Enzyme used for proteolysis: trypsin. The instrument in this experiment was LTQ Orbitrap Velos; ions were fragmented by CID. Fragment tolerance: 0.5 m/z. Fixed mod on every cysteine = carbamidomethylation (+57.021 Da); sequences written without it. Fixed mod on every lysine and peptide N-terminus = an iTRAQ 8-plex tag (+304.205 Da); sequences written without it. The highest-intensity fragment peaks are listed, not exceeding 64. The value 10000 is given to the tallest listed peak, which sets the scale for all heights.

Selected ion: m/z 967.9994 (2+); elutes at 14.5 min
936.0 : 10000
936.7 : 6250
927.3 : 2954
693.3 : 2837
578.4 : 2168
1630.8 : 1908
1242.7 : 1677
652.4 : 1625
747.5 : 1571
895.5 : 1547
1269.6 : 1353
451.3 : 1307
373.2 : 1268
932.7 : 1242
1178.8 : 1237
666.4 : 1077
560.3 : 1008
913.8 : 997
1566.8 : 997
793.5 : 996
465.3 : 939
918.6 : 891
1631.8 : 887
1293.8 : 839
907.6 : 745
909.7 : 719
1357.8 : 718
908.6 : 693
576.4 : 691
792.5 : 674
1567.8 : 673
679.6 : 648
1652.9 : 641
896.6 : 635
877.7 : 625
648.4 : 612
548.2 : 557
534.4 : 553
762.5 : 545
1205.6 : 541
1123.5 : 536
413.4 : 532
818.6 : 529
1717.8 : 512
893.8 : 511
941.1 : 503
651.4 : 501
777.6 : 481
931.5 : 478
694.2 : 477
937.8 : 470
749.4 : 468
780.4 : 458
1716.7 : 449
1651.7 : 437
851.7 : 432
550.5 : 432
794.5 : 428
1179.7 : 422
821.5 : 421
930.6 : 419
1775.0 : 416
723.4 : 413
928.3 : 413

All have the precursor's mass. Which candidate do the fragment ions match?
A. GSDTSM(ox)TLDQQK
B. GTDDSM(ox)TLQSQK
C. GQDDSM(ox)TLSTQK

It's B: GTDDSM(ox)TLQSQK. Matching b and y ions: 2 for A, 12 for B and 2 for C.

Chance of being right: 99%
Matched peaks: y1 451.3, b3-H2O 560.3, b3 578.4, y3-H2O 648.4, y3 666.4, y9++ 679.6, b4 693.3, b4 13C 694.2, b5-H2O 762.5, b5 780.4, y4 794.5, y5 907.6, b6 927.3, b6 13C 928.3, b8-H2O 1123.5, y8 1242.7, b9 1269.6, y9 1357.8